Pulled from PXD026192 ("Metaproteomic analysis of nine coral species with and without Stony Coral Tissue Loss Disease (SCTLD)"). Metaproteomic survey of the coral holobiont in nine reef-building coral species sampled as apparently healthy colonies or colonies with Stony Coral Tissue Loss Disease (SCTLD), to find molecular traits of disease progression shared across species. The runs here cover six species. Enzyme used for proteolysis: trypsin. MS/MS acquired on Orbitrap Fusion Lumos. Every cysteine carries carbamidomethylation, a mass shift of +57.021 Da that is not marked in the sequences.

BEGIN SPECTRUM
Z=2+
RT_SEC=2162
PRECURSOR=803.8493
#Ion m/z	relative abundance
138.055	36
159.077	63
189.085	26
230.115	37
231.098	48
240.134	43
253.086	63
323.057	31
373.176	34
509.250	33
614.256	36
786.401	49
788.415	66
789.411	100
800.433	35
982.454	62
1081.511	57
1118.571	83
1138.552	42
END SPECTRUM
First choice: TGANPGFHEAVGDTM(+15.99)S - 0.80 / another sequence or form - 0.20
Marked peaks: b2 = 159.077, b3 = 230.115, y2 = 253.086, int. VGDT = 373.176, b10 = 982.454, b11 = 1081.511